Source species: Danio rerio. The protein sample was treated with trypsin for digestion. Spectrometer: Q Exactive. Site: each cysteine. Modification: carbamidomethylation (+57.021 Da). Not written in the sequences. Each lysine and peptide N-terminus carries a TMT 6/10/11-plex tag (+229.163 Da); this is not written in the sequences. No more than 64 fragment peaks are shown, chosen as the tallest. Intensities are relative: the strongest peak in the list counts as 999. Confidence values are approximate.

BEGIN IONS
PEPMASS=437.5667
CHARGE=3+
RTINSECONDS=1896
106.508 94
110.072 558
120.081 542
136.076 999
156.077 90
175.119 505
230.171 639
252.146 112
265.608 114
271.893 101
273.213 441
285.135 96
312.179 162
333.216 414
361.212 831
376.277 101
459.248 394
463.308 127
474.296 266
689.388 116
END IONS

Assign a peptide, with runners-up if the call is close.
MLTGGYFHR
Match confidence: almost certain, 99%
Also possible: none found

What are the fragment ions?
  110.072 immonium H
  120.081 immonium F
  136.076 immonium Y
  175.119 y1
  230.171 whole tag
  285.135 FH internal
  312.179 y2
  333.216 a1
  361.212 b1
  459.248 y3
  474.296 b2
  689.388 b5

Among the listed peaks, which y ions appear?
y1, y2 and y3.